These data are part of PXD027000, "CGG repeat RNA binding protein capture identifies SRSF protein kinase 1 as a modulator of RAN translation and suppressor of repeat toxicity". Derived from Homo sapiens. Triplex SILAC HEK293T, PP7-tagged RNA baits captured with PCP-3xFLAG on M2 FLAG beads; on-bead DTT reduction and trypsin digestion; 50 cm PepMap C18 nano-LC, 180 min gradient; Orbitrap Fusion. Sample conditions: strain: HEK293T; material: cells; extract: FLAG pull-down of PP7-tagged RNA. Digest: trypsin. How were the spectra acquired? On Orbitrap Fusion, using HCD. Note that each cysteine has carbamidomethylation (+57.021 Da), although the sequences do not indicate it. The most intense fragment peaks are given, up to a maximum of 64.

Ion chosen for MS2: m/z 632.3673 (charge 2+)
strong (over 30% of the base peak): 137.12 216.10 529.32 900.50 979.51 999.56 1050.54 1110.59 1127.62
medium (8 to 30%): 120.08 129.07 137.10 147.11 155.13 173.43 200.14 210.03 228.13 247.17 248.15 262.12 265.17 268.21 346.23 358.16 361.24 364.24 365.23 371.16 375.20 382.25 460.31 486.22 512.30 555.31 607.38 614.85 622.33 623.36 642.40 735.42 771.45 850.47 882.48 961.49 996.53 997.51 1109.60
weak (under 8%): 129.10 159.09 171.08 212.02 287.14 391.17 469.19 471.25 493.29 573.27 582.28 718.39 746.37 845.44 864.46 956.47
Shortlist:
  K(+8)QVEEIFNLK(+8): 99%
PTMs: a heavy SILAC label on K1 and a heavy SILAC label on K10 | Formula: C45[13C]12H94N10[15N]4O17 | Monoisotopic mass: 1262.7205 Da | Precursor error: -0.4 ppm | Bond coverage: 9 of 9 | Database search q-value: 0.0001 | From protein: General transcription factor II-I (GTF2I, P78347)
Assignments: imm. F = 120.08, y1-H2O = 137.12, y1 = 155.13, internal QV-CO = 200.14, internal QV = 228.13, b2-H2O = 247.17, b2-NH3 = 248.15, internal FN = 262.12, b2 = 265.17, y2 = 268.21, b3-H2O = 346.23, internal VEE = 358.16, b3 = 364.24, y3-NH3 = 365.23, internal IFN = 375.20, y3 = 382.25, internal VEEI = 471.25, internal QVEE = 486.22, b4 = 493.29, y4-NH3 = 512.30, y4 = 529.32, b9++ = 555.31, b5 = 622.33, precursor-H2O++ = 623.36, y5 = 642.40, b6-NH3 = 718.39, b6 = 735.42, y6 = 771.45, b7-H2O = 864.46, b7 = 882.48, y7 = 900.50, b8-NH3 = 979.51, b8 = 996.53, y8 = 999.56, b9 = 1109.60, y9-NH3 = 1110.59, y9 = 1127.62